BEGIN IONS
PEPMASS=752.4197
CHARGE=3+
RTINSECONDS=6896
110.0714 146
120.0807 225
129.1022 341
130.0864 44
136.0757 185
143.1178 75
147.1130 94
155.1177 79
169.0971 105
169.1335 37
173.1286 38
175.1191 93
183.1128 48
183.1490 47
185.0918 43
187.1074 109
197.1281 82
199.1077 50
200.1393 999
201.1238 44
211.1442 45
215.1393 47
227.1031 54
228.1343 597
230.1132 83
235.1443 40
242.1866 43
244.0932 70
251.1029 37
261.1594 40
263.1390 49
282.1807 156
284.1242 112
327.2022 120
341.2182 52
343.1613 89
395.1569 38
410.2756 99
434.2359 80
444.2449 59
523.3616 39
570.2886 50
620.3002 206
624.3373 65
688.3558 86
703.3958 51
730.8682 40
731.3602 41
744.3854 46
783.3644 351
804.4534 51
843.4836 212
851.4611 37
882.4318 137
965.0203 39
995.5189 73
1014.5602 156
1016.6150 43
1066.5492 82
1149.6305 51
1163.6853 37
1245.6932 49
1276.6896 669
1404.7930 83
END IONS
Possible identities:
1. (cam)-AVVQDPALKPLALVYGEATSR (moderate)
Peak assignments: {"175.12": "y1", "434.24": "y4", "620.30": "y6", "783.36": "y7", "882.43": "y8", "995.52": "y9", "1066.55": "y10", "1276.69": "y12", "1404.79": "y13", "843.48": "y16²⁺", "965.02": "y18²⁺", "1014.56": "y19²⁺", "228.13": "b2", "327.20": "b3", "570.29": "b5", "851.46": "b8", "200.14": "a2", "169.10": "PA internal", "183.15": "PL-CO internal", "211.14": "PL internal", "235.14": "VY-CO internal", "242.19": "LK internal", "244.09": "QD internal", "263.14": "VY internal", "282.18": "PAL internal", "284.12": "DPA internal", "343.16": "VQD internal", "410.28": "PALK internal", "136.08": "imm. Y"}

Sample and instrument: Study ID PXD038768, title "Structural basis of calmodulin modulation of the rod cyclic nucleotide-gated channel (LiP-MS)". The specimen is from Bos taurus. Protease used: trypsin. How were the spectra acquired? On Orbitrap Exploris 480, using HCD.